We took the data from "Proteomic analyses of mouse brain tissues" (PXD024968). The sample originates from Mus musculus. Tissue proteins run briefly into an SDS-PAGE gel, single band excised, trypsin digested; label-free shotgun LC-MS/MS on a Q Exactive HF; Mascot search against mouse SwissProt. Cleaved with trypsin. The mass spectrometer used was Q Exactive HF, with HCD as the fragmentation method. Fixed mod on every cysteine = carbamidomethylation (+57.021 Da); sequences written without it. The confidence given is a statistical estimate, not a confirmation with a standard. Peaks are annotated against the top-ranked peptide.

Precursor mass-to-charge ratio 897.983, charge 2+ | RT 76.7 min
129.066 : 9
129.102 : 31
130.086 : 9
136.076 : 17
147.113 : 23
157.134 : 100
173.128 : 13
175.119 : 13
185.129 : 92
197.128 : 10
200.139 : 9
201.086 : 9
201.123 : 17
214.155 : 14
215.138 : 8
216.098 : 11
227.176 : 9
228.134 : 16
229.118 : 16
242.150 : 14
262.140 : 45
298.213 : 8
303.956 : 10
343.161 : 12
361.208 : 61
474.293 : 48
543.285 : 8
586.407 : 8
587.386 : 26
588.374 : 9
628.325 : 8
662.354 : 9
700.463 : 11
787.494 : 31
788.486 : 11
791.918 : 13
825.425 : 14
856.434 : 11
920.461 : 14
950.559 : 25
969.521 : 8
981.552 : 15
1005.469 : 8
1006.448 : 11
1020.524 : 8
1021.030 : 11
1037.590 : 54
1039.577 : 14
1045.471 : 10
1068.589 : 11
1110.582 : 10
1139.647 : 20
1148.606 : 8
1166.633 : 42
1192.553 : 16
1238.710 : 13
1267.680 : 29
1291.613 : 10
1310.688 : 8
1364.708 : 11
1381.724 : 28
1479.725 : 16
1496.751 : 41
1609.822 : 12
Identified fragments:
147.113 → y1 +K
262.140 → y2 +D
361.208 → y3 +V
474.293 → y4 +I
700.463 → y6 +LL
787.494 → y7 +S
950.559 → y8 +Y
1037.590 → y9 +S
1166.633 → y10 +E
1267.680 → y11 +T
1381.724 → y12 +N
1496.751 → y13 +D
1609.822 → y14 +I
185.129 → b2 +AI
298.213 → b3 +I
129.102 → y1-H2O
130.086 → y1-NH3
1364.708 → y12-NH3
1479.725 → y13-NH3
157.134 → a2
173.128 → internal SL-CO
201.123 → internal SL
216.098 → internal NT
227.176 → internal II
229.118 → internal ID
343.161 → internal IDN
136.076 → Imm-Y
Peptide: AIIDNTESYSLLIVDK isolated at M+1 [very likely]
Modified residues: none; Theoretical neutral mass: 1792.9458 Da; Bond coverage: 13 of 15; Order not shown by the fragments: A1-I2